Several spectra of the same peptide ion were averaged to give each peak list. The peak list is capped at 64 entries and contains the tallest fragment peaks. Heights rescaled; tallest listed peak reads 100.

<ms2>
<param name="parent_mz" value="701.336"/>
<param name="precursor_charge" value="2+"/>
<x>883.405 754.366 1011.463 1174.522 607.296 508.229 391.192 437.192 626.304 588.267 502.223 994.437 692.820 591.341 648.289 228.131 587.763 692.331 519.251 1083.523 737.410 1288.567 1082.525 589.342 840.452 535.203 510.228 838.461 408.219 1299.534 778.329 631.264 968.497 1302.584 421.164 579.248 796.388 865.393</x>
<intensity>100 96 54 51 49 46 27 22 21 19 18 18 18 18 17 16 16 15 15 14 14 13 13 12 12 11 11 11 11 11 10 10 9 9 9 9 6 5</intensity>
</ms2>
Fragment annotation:
ion	m/z
b2	228.131
b3	391.192
int YQE	421.164
y3	437.192
b4-NH3	502.223
y4	508.229
b4	519.251
int NYQE	535.203
y9-NH3(2+)	579.248
y9(2+)	587.763
y9(2+) M+1	588.267
y5	607.296
b5-NH3	631.264
b5	648.289
precursor-NH3(2+)	692.820
y6	754.366
b6-NH3	778.329
y7-H2O	865.393
y7	883.405
y8-NH3	994.437
y8	1011.463
y9	1174.522
y10	1288.567
Putative IDs: {"INYQEFVAMMR": 0.99}
Molecular formula: C62H96N16O17S2; Share of listed intensity explained: 78%

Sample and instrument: The sample material stems from Zea mays. Frag. method: CID.